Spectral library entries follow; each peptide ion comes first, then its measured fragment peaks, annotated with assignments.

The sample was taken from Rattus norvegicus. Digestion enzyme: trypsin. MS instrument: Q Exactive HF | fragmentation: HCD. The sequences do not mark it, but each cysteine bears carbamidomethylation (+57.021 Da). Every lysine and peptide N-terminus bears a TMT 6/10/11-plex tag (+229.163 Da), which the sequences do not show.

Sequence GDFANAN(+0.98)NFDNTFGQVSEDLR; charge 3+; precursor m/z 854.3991
120.081: 0.558 imm F | 175.120: 0.239 y1 | 186.087: 0.084 internal AN | 202.082: 0.062 internal N(+0.98)N-CO | 216.098: 0.150 internal NT | 221.129: 0.057 |
230.077: 0.149 internal N(+0.98)N | 230.170: 0.164 intact tag | 288.203: 0.821 y2 | 301.115: 0.089 internal NAN(+0.98) | 304.306: 0.055 | 310.666: 0.072 |
313.115: 0.067 internal DNT-H2O | 331.126: 0.067 internal DNT | 333.158: 0.071 internal FAN | 342.130: 0.213 | 376.275: 0.110 | 377.147: 0.089 internal N(+0.98)NF |
395.156: 0.055 | 402.219: 0.202 b2 | 403.229: 0.176 y3 | 413.167: 0.568 | 433.297: 0.146 | 512.236: 0.313 |
532.274: 0.099 y4 | 532.368: 0.095 | 549.288: 0.346 b3 | 550.285: 0.074 | 591.276: 0.106 | 592.332: 0.061 a4 |
619.306: 0.609 y5 | 620.322: 0.659 b4 | 647.400: 0.058 | 706.376: 0.069 a5 | 718.374: 0.346 y6 | 734.368: 0.706 b5 |
738.822: 0.077 | 747.324: 0.111 | 747.815: 0.107 | 755.429: 0.055 | 756.320: 0.103 | 756.841: 0.066 |
777.411: 0.121 a6 | 805.405: 0.562 b6 | 846.430: 0.145 y7 | 848.455: 0.055 | 864.446: 0.317 | 886.434: 0.069 y8-NH3 |
903.454: 1.000 y8 | 920.430: 0.224 b7 | 1011.513: 0.229 | 1017.453: 0.094 b8-NH3 | 1034.478: 0.416 b8 | 1050.522: 0.498 y9 |
1151.576: 0.166 y10 | 1181.543: 0.118 b9 | 1197.592: 0.351 | 1248.588: 0.075 y11-NH3 | 1265.612: 0.140 y11 | 1296.579: 0.172 b10 |
1363.627: 0.057 y12-NH3 | 1380.637: 0.140 y12 | 1527.733: 0.059 | 1528.709: 0.058
Posterior probability: 95%

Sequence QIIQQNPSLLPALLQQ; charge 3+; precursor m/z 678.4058
101.071: 0.367 imm Q | 120.081: 1.000 | 133.086: 0.139 | 136.076: 0.528 | 141.102: 0.126 | 147.077: 0.673 y1 |
167.081: 0.160 | 169.097: 0.493 | 169.133: 0.276 | 175.119: 0.148 | 197.128: 0.197 | 199.108: 0.220 |
227.103: 0.562 | 230.171: 0.350 intact tag | 240.097: 0.163 | 241.081: 0.155 | 242.150: 0.246 | 243.109: 0.125 |
257.125: 0.526 y2-H2O | 258.108: 0.495 y2-NH3 | 268.165: 0.131 | 275.136: 0.200 y2 | 280.166: 0.147 | 282.181: 0.552 internal LPA |
289.161: 0.153 | 302.114: 0.210 | 358.229: 0.130 b1 | 361.114: 0.294 | 367.272: 0.136 | 374.171: 0.297 |
376.276: 0.608 | 395.265: 0.196 internal LLPA | 433.298: 0.140 | 471.314: 0.421 b2 | 475.345: 0.229 | 477.783: 0.244 |
505.236: 0.201 | 506.319: 0.341 | 523.334: 0.182 | 552.304: 0.169 | 560.819: 0.160 | 561.311: 0.156 |
584.398: 0.585 b3 | 606.285: 0.617 | 607.275: 0.141 | 619.403: 0.358 | 669.402: 0.163 y6 | 692.432: 0.121 |
712.458: 0.514 b4 | 719.371: 0.270 | 770.406: 0.211 | 808.394: 0.215 | 821.458: 0.345 | 840.519: 0.324 b5 |
882.434: 0.231 | 890.484: 0.155 | 907.462: 0.179 | 908.492: 0.171 | 953.468: 0.278 | 954.561: 0.643 b6 |
977.510: 0.210 | 995.529: 0.281 | 1149.596: 0.285 | 1191.644: 0.204
Posterior probability: 99%

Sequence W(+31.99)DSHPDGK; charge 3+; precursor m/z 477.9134
102.055: 0.058 | 110.072: 1.000 imm H | 112.087: 0.111 | 120.081: 0.086 | 136.075: 0.052 | 156.076: 0.042 |
158.092: 0.051 | 175.119: 0.282 | 185.091: 0.064 | 197.104: 0.040 | 207.111: 0.044 | 213.087: 0.097 |
218.185: 0.184 | 225.098: 0.107 | 230.170: 0.320 intact tag | 234.641: 0.045 | 235.107: 0.040 | 248.181: 0.193 |
257.170: 0.041 | 262.152: 0.097 | 323.192: 0.403 y4^2 | 331.215: 0.075 | 359.212: 0.041 | 362.711: 0.071 |
371.178: 0.041 | 376.276: 0.231 y1 | 380.187: 0.116 | 380.683: 0.066 | 392.250: 0.965 | 394.182: 0.070 b4^2 |
428.236: 0.226 | 433.298: 0.474 y2 | 434.296: 0.069 | 435.239: 0.041 y6^2 | 445.262: 0.054 | 445.727: 0.041 |
446.237: 0.038 | 448.240: 0.118 b1 | 469.244: 0.197 | 469.739: 0.066 | 472.766: 0.042 | 495.832: 0.042 |
496.268: 0.064 | 499.226: 0.538 | 513.336: 0.039 | 514.333: 0.054 | 548.324: 0.449 y3 | 563.218: 0.388 |
564.231: 0.076 | 586.791: 0.084 | 591.246: 0.049 | 632.285: 0.074 b3-H2O | 636.352: 0.039 | 639.306: 0.059 |
645.378: 0.514 y4 | 650.298: 0.419 b3 | 682.862: 0.050 | 696.862: 0.042 | 759.361: 0.173 a4 | 787.359: 0.168 b4 |
788.350: 0.076 | 799.360: 0.058 | 933.480: 0.124 | 934.455: 0.042
Posterior probability: 90%

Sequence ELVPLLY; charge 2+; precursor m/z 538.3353
107.968: 0.012 | 108.044: 0.012 | 110.071: 0.033 | 120.081: 0.105 | 133.043: 0.014 | 133.086: 0.048 |
136.076: 0.097 imm Y | 149.045: 0.022 | 158.093: 0.014 | 165.055: 0.041 | 167.056: 0.048 | 169.052: 0.012 |
170.081: 0.181 | 175.119: 0.069 | 177.113: 0.013 | 182.081: 0.080 y1 | 183.149: 0.030 | 198.076: 1.000 |
198.098: 0.029 | 211.144: 0.034 | 213.159: 0.013 | 223.063: 0.020 | 229.117: 0.018 | 230.170: 0.046 intact tag |
239.095: 0.019 | 248.181: 0.019 | 259.139: 0.035 | 276.165: 0.019 | 283.049: 0.015 | 283.165: 0.052 |
295.166: 0.027 y2 | 299.061: 0.097 | 300.060: 0.057 | 301.060: 0.140 | 304.303: 0.043 | 311.161: 0.265 |
342.204: 0.012 | 345.973: 0.014 | 346.974: 0.018 | 352.148: 0.017 | 359.212: 0.023 b1 | 376.277: 0.061 |
406.207: 0.020 | 408.446: 0.015 | 417.032: 0.055 | 423.237: 0.065 | 472.296: 0.077 b2 | 489.364: 0.018 |
523.338: 0.018 | 535.258: 0.014 | 543.366: 0.017 a3 | 552.278: 0.124 | 570.363: 0.019 | 571.366: 0.328 b3 |
651.348: 0.322 | 653.343: 0.019 | 668.415: 0.040 b4 | 669.428: 0.018 | 670.434: 0.046 | 691.959: 0.022 |
753.508: 0.032 a5 | 764.429: 0.270 | 781.504: 0.189 b5 | 877.512: 0.079
Posterior probability: 98%

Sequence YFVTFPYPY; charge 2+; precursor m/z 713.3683
120.081: 0.272 imm F | 136.076: 0.070 imm Y | 216.808: 0.079 | 216.835: 0.068 | 230.171: 0.231 intact tag | 233.128: 0.079 |
261.123: 0.042 y2-H2O | 279.134: 1.000 y2 | 344.212: 0.099 | 376.276: 0.201 | 390.166: 0.059 | 393.232: 0.060 b1 |
448.211: 0.028 | 457.300: 0.047 | 473.327: 0.058 | 489.362: 0.086 | 499.802: 0.043 | 500.299: 0.069 |
540.303: 0.120 b2 | 557.317: 0.034 | 557.817: 0.040 | 564.300: 0.037 | 579.805: 0.054 | 580.304: 0.147 |
585.357: 0.131 | 620.399: 0.050 | 636.848: 0.043 | 639.372: 0.161 b3 | 677.388: 0.087 | 696.401: 0.034 |
698.445: 0.062 | 699.444: 0.084 | 706.738: 0.033 | 707.065: 0.111 | 718.891: 0.051 | 719.390: 0.099 |
719.890: 0.110 | 722.411: 0.139 b4-H2O | 740.419: 0.253 b4 | 749.441: 0.044 | 751.447: 0.045 | 757.909: 0.040 |
758.407: 0.074 | 776.438: 0.029 | 790.470: 0.038 | 824.430: 0.037 | 840.462: 0.032 | 859.498: 0.077 a5 |
869.477: 0.111 b5-H2O | 877.499: 0.028 | 887.490: 0.291 b5 | 889.978: 0.032 | 897.006: 0.047 | 954.027: 0.045 |
976.609: 0.032 | 977.613: 0.038 | 981.537: 0.029 | 984.537: 0.041 b6 | 989.546: 0.102 | 990.048: 0.222 |
1119.601: 0.058 | 1147.604: 0.072 b7 | 1281.640: 0.030 | 1437.769: 0.056
Posterior probability: 99%